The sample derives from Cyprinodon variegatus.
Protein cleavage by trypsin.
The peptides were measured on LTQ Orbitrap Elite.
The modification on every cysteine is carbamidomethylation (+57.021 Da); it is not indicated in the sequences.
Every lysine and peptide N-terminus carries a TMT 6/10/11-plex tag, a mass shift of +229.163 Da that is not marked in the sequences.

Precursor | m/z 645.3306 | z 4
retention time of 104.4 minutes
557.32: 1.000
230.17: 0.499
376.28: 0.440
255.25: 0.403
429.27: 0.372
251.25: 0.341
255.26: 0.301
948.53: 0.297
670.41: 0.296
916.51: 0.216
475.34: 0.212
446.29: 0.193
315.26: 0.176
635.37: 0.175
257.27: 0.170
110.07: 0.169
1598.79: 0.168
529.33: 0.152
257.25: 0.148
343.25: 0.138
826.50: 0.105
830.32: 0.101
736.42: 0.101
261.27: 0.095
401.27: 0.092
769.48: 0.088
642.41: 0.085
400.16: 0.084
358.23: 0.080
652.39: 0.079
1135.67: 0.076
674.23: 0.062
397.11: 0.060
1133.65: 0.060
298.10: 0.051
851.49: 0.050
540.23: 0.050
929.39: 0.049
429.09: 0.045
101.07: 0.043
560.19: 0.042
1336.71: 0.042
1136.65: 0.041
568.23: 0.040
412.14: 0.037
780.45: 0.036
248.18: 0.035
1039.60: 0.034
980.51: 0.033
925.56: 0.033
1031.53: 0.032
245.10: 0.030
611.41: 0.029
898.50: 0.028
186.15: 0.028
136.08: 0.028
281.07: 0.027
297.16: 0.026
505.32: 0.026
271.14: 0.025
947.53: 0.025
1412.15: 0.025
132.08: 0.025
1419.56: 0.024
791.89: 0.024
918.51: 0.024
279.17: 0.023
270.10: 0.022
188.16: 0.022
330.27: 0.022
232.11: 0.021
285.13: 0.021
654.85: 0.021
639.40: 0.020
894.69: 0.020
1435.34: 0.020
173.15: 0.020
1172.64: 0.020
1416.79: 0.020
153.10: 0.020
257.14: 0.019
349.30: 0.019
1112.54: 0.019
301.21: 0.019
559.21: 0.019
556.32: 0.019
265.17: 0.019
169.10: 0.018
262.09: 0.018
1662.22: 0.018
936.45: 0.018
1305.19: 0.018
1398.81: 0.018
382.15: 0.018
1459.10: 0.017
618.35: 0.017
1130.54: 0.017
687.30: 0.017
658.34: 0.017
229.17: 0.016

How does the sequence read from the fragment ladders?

With a charge of 4+, the precursor at m/z 645.3306 amounts to 2577.293 Da as a neutral molecule.

For the y series, read from the C-terminus and start from water plus a proton (19.018):
y1 376.28: +357.26 = K(+229.16)
y2 475.34: +99.06 = V
y3 635.37: +160.03 = C(+57.02)
y4 736.42: +101.05 = T
y6 980.51: +244.09 = possibly M(+15.99) + P (order not shown)
Difference between MH+ and the last y ion: 1597.79 = an open gap

b series, N-terminal residue first, counted from a proton (1.007):
b1 301.21: +300.20 = A with the terminal +229.16
b2 358.23: +57.02 = G
b3 429.27: +71.04 = A
b4 557.32: +128.05 = Q
b5 670.41: +113.09 = L/I
b6 769.48: +99.07 = V
b7 826.50: +57.02 = G
b8 925.56: +99.06 = V
b9 1039.60: +114.04 = N
b? 1336.71: +297.11 = an open gap
b? 1598.79: +262.08 = possibly D + F, or D + M(+15.99), or M + M (order not shown)

Partial sequence: AGAQLVGVN<gap 297.11><gap 262.08><gap 244.09>TCVK. L stands for leucine or isoleucine, which have the same mass.

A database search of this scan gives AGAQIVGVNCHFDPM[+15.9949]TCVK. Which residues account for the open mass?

297.11: C[+57.0215]H, 297.090 by calculation
262.08: FD, 262.095 by calculation
244.09: PM[+15.9949], 244.088 by calculation
The peptide's calculated mass is 2577.291 Da.

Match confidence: 0.99
Peaks accounted for: 376.28 -> y1 | 475.34 -> y2 | 635.37 -> y3 | 736.42 -> y4 | 980.51 -> y6 | 301.21 -> b1 | 358.23 -> b2 | 429.27 -> b3 | 557.32 -> b4 | 670.41 -> b5 | 769.48 -> b6 | 826.50 -> b7 | 925.56 -> b8 | 1039.60 -> b9 | 1336.71 -> b11 | 1598.79 -> b13 | 618.35 -> y3-17 | 916.51 -> y6-64 | 1130.54 -> y18-18^2+ | 401.27 -> a3 | 529.33 -> a4 | 642.41 -> a5 | 245.10 -> internal PM[+15.9949] | 257.14 -> internal HF-28 | 262.09 -> internal TC | 270.10 -> internal CH-28 | 271.14 -> internal GVN | 285.13 -> internal HF | 298.10 -> internal CH | 400.16 -> internal HFD | 412.14 -> internal NCH | 559.21 -> internal NCHF | 560.19 -> internal CHFD | 101.07 -> imm. Q | 110.07 -> imm. H | 230.17 -> intact tag